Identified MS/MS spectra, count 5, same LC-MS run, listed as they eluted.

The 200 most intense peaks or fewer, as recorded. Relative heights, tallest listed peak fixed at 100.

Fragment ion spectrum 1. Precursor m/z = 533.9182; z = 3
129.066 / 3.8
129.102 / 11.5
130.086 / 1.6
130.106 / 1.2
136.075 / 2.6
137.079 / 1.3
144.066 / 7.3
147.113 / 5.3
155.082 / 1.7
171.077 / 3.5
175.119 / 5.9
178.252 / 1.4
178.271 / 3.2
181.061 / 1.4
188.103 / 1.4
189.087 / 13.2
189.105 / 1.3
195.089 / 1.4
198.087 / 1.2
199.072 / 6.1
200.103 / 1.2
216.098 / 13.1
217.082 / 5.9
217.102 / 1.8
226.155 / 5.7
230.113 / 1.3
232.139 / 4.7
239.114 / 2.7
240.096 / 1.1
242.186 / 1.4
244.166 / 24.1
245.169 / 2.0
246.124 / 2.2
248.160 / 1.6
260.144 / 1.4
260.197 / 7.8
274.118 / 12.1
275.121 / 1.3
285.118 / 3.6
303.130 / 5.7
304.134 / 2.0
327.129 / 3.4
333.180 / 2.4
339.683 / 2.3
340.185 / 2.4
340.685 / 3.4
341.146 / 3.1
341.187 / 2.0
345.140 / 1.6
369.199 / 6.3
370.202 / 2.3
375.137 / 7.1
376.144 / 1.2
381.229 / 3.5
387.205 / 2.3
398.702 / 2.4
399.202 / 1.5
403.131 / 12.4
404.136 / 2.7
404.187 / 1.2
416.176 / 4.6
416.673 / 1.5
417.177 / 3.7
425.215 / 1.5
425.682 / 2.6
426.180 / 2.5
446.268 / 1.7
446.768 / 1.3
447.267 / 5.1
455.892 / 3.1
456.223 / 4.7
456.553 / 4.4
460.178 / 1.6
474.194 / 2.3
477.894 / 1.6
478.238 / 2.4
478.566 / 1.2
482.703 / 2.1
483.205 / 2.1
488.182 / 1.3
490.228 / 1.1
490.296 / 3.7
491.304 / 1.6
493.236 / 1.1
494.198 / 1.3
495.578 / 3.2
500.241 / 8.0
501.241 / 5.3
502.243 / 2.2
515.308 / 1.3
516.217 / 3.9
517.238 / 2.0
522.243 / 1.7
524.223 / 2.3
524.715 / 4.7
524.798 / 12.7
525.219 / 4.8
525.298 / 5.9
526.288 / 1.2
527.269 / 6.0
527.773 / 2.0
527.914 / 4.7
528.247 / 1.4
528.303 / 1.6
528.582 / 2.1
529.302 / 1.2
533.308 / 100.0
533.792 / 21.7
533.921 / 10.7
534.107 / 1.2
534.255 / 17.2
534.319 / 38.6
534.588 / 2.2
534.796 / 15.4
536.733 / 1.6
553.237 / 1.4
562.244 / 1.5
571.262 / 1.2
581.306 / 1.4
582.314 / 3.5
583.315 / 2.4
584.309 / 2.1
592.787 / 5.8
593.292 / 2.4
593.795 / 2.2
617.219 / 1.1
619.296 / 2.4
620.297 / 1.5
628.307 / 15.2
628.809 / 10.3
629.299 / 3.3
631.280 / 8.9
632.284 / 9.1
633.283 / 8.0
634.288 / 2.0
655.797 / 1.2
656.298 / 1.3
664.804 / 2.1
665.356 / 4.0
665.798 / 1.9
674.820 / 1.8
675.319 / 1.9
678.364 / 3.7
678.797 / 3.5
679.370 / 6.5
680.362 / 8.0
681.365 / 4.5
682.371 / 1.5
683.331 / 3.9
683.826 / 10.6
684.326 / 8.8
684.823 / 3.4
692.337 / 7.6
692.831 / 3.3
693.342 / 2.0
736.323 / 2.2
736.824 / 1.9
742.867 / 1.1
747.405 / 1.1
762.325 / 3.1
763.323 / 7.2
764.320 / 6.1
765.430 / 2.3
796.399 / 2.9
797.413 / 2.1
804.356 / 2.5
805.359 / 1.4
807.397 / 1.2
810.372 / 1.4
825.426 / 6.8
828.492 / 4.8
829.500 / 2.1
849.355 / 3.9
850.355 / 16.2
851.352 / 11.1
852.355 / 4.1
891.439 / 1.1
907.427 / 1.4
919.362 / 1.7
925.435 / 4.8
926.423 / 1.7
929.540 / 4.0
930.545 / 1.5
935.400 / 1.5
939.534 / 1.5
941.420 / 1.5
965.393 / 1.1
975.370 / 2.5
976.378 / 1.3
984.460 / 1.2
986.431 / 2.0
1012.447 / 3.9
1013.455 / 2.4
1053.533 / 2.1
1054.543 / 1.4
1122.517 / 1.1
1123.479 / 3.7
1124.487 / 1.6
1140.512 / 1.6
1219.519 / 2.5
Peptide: DTQAMKEMHFHPK, probability 99%
Modified residues: none
Chemical formula: C69H106N20O20S2
Calculated mass: 1598.7334 Da
Precursor error: -0.4 ppm
Cleavages seen: 12 of 12
Marked peaks: 129.10 y1-H2O, 130.09 y1-NH3, 130.11 y1-H2O iso1, 147.11 y1, 189.09 a2, 199.07 b2-H2O, 217.08 b2, 226.16 y2-H2O, 244.17 y2, 245.17 y2 iso1, 327.13 b3-H2O, 333.18 y5++, 345.14 b3, 381.23 y3, 398.70 y6++, 399.20 y6++ iso1, 416.18 b4, 495.58 y12+++, 527.27 y8++, 527.77 y8++ iso1, 527.91 p-H2O+++, 528.25 p-H2O+++ iso1, 528.58 p-H2O+++ iso2, 533.92 p+++, 534.26 p+++ iso1, 534.59 p+++ iso2, 536.73 b9++, 553.24 internal-MHFH, 592.79 y9++, 593.29 y9++ iso1, 593.80 y9++ iso2, 619.30 y10-H2O++, 628.31 y10++, 628.81 y10++ iso1, 665.36 y5, 675.32 b6, 678.80 b11++, 683.33 y11-H2O++, 683.83 y11-NH3++, 684.33 y11-NH3++ iso1, 684.82 y11-NH3++ iso2, 692.34 y11++, 742.87 y12++, 796.40 y6, 804.36 b7, 805.36 b7 iso1, 907.43 y7-H2O, 925.44 y7, 935.40 b8, 1053.53 y8, 1054.54 y8 iso1, 1219.52 b10

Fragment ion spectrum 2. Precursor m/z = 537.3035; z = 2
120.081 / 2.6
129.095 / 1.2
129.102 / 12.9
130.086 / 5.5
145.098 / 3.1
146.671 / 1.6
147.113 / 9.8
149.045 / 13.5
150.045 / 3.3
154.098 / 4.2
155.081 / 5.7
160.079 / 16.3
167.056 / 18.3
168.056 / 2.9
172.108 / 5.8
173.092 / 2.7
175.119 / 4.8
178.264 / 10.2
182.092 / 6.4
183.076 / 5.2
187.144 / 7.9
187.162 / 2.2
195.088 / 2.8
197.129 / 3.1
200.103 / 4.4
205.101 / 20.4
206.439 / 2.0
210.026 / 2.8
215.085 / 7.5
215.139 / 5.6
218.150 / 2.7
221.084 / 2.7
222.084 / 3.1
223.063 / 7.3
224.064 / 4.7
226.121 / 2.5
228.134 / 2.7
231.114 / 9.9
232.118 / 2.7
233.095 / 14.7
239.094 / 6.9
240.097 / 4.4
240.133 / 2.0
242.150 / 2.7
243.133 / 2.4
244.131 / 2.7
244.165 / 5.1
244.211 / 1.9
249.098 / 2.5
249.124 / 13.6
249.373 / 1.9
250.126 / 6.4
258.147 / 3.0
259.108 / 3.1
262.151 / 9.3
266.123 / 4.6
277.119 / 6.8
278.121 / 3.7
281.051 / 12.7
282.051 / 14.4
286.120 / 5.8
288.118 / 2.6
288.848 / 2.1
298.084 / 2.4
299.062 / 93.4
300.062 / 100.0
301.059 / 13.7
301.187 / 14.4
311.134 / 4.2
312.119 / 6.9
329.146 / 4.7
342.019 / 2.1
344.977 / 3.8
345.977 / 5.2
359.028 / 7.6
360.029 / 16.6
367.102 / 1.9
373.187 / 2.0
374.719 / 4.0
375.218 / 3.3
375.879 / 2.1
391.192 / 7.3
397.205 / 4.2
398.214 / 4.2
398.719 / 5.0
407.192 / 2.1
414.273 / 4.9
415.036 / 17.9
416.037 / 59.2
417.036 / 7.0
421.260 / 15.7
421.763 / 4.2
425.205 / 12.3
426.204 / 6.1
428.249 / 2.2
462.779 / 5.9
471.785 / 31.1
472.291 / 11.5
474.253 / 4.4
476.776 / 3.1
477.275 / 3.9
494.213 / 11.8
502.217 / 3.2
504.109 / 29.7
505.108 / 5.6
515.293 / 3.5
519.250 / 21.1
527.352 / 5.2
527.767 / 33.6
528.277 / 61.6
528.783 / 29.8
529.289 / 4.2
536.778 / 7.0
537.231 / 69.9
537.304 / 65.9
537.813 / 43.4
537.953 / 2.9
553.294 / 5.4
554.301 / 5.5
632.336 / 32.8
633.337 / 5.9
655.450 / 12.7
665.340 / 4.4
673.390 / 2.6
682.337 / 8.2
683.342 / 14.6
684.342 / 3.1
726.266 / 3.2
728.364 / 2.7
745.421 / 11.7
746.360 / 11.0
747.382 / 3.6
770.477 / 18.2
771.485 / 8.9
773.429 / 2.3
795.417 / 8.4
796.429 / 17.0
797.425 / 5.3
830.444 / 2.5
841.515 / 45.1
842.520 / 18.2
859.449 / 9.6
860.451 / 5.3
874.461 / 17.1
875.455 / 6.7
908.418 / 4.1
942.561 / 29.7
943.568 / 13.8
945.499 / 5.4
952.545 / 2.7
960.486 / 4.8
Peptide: MTADKLIGPK, probability 99%
Modified residues: none
Chemical formula: C47H84N12O14S
Calculated mass: 1072.5951 Da
Precursor error: -2.4 ppm
Cleavages seen: 9 of 9
Marked peaks: 129.10 y1-H2O, 130.09 y1-NH3, 147.11 y1, 205.10 a2, 215.09 b2-H2O, 233.10 b2, 244.17 y2, 286.12 b3-H2O, 288.12 internal-TAD, 301.19 y3, 414.27 y4, 421.26 y8++, 421.76 y8++ iso1, 428.25 internal-ADKL, 462.78 y9-H2O++, 471.79 y9++, 472.29 y9++ iso1, 527.35 y5, 537.30 p++, 655.45 y6, 770.48 y7, 771.49 y7 iso1, 773.43 b7, 830.44 b8, 841.52 y8, 842.52 y8 iso1, 942.56 y9, 943.57 y9 iso1

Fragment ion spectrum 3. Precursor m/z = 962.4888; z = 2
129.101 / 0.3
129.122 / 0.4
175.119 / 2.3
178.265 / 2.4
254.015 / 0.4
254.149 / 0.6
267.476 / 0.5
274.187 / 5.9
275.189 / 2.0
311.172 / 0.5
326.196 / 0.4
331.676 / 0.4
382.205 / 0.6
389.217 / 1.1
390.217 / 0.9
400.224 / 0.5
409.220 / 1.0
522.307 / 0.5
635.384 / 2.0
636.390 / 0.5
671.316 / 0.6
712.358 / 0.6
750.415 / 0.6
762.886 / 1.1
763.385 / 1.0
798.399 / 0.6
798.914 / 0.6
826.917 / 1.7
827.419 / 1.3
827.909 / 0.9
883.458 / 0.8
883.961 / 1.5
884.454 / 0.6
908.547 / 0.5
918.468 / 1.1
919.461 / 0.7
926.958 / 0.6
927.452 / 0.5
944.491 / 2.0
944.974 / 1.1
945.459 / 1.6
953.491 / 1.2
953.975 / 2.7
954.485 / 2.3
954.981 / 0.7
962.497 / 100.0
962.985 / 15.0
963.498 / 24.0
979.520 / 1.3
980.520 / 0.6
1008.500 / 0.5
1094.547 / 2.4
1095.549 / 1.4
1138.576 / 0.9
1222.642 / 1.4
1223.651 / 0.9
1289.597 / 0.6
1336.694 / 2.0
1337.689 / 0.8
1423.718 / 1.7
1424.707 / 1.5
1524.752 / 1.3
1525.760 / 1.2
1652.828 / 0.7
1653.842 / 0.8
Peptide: ASIGATSNKDTQDILYAR, probability 99%
Modified residues: none
Chemical formula: C81H134N24O30
Calculated mass: 1922.9698 Da
Precursor error: -3.5 ppm
Cleavages seen: 14 of 17
Marked peaks: 175.12 y1, 254.15 b3-H2O, 311.17 b4-H2O, 382.21 b5-H2O, 400.22 b5, 409.22 y3, 522.31 y4, 635.38 y5, 636.39 y5 iso1, 712.36 y12++, 750.42 y6, 762.89 y13++, 763.39 y13++ iso1, 798.40 y14++, 826.92 y15++, 827.42 y15++ iso1, 883.46 y16++, 883.96 y16++ iso1, 918.47 y17-NH3++, 945.46 b10, 953.49 p-H2O++, 953.98 p-NH3++, 954.49 p-NH3++ iso1, 954.98 p-NH3++ iso2, 962.50 p++, 979.52 y8, 980.52 y8 iso1, 1094.55 y9, 1095.55 y9 iso1, 1222.64 y10, 1223.65 y10 iso1, 1289.60 b13, 1336.69 y11, 1337.69 y11 iso1, 1423.72 y12, 1524.75 y13, 1525.76 y13 iso1, 1652.83 y15, 1653.84 y15 iso1

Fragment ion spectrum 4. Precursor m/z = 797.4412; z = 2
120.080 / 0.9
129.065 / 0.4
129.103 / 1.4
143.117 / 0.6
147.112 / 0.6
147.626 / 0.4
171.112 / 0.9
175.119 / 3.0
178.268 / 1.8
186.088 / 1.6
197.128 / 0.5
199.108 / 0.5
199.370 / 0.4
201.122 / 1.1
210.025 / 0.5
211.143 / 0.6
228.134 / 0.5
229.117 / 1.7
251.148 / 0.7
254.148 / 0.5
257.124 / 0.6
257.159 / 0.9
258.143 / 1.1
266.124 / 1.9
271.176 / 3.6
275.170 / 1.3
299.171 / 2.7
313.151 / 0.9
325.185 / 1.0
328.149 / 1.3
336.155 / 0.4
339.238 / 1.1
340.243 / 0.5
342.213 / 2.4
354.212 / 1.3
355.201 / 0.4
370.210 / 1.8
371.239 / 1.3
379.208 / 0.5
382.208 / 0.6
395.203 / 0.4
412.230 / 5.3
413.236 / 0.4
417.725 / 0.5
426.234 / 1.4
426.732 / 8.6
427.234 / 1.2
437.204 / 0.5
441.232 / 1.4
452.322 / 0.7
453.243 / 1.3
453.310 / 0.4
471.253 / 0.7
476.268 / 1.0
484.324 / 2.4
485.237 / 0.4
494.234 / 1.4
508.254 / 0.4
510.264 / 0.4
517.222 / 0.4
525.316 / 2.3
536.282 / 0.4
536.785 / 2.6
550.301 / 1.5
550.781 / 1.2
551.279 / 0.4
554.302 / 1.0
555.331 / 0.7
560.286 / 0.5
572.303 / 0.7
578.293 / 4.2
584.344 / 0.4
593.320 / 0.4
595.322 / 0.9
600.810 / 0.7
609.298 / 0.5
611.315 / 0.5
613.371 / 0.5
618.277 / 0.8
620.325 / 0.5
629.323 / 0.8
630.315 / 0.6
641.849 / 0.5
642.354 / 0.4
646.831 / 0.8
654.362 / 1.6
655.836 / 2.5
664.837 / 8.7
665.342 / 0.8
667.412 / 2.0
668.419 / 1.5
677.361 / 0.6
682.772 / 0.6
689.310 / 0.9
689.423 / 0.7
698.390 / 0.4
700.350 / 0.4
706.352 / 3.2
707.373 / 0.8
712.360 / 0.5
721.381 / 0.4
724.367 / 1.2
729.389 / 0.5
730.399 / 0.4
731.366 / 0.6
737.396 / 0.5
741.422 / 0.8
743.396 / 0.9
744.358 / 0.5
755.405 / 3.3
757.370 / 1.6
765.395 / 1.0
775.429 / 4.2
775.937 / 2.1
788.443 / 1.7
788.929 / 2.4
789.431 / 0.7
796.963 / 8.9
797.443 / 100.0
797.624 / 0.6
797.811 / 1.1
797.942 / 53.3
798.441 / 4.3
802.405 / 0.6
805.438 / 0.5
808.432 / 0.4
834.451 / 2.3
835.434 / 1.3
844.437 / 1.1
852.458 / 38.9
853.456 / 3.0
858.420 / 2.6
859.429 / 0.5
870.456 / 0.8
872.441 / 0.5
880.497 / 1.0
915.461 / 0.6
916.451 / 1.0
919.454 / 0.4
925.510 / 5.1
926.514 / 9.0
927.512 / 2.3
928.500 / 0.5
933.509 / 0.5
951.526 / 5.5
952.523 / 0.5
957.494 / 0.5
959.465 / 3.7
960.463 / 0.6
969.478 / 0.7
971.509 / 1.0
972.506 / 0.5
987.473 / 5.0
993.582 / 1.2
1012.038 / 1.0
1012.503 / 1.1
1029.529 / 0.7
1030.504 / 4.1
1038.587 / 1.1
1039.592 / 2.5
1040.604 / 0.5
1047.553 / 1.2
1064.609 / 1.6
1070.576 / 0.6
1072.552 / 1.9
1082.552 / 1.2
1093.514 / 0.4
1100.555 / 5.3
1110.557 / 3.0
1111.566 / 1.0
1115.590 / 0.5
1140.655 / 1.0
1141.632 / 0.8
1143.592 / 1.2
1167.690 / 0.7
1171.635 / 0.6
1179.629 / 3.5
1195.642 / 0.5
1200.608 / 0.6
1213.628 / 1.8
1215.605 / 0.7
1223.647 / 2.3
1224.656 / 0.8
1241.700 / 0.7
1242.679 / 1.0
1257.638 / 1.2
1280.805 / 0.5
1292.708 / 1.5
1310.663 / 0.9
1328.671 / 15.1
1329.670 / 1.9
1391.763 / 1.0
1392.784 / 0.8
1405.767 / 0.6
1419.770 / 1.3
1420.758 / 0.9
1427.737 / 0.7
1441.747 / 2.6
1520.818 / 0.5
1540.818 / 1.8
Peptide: TSFTFLRQELPVR, probability 90%
Modified residues: none
Chemical formula: C73H116N20O20
Calculated mass: 1592.8675 Da
Precursor error: +0.2 ppm
Cleavages seen: 7 of 12
Marked peaks: 120.08 Imm-F, 175.12 y1, 257.16 y2-NH3, 336.16 b3, 354.21 y3-NH3, 371.24 y3, 437.20 b4, 484.32 y4, 613.37 y5, 741.42 y6, 788.44 p-H2O++, 788.93 p-NH3++, 789.43 p-NH3++ iso1, 797.44 p++, 797.94 p++ iso1, 798.44 p++ iso2, 835.43 b7-H2O, 880.50 y7-NH3, 993.58 y8-NH3, 1093.51 b9-NH3, 1110.56 b9, 1111.57 b9 iso1, 1140.66 y9-NH3, 1195.64 a10, 1223.65 b10, 1224.66 b10 iso1, 1241.70 y10-NH3, 1391.76 a12, 1419.77 b12

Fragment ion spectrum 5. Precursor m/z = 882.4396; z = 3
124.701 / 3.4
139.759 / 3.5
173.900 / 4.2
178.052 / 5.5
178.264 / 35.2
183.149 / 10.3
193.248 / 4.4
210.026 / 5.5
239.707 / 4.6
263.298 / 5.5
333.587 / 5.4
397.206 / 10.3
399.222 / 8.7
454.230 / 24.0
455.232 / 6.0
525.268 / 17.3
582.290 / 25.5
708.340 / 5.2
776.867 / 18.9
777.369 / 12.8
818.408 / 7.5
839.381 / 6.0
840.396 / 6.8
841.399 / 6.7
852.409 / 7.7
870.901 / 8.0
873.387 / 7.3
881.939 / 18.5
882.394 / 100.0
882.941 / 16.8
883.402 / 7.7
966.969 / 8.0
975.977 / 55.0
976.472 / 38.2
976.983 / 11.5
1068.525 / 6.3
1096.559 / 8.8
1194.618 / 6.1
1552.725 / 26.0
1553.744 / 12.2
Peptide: [Gln->pyro-Glu]-QATLGAGLPISTPC[Carbamidomethyl]TTVNKVC[Carbamidomethyl]ASGMK, probability 90%
Modified residues: cyclisation to pyroglutamate on the N-terminus, carbamidomethylation on C14 and carbamidomethylation on C21
Chemical formula: C111H189N31O37S3
Calculated mass: 2644.3023 Da
Precursor error: -2.0 ppm
Cleavages seen: 7 of 25
Marked peaks: 397.21 b4, 399.22 internal-PIST, 454.23 b5, 455.23 b5 iso1, 525.27 b6, 582.29 b7, 776.87 y14++, 777.37 y14++ iso1, 870.90 y16++, 966.97 y18-H2O++, 975.98 y18++, 976.47 y18++ iso1, 1068.53 b21-NH3++, 1096.56 y21++, 1552.73 y14

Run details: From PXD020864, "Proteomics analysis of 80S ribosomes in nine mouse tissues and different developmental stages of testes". Material from Mus musculus was analysed. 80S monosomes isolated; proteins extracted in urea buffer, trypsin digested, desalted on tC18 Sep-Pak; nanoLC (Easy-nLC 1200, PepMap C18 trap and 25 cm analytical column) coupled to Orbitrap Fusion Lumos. The proteins had been digested by trypsin. Data were collected with HCD fragmentation on Orbitrap Fusion Lumos.